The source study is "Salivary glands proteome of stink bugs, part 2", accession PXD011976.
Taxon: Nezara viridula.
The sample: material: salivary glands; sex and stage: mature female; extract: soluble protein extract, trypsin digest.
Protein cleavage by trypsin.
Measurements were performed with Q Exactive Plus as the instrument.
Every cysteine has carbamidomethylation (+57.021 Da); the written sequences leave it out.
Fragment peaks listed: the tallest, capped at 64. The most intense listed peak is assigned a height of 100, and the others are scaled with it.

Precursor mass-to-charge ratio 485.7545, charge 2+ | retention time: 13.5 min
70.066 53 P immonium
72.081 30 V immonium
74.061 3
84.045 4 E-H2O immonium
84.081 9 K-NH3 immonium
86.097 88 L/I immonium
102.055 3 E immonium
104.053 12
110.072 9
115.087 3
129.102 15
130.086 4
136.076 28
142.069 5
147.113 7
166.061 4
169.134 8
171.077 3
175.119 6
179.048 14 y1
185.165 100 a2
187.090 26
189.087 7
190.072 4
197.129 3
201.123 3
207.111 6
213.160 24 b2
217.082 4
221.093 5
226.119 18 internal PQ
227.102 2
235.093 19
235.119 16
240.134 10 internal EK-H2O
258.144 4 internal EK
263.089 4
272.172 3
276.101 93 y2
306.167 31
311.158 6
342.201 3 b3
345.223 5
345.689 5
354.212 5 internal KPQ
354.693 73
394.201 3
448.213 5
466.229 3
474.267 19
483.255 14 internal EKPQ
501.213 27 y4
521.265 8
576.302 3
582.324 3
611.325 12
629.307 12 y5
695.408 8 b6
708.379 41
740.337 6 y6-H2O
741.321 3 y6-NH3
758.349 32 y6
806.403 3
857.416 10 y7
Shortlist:
1. LVEKPQPC, probability 99%
Calculated mass: 969.4954 Da; Bond coverage: 6 of 7; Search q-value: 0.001; Specificity: one end was not made by the enzyme; Residues whose order the peaks leave open: P5-Q6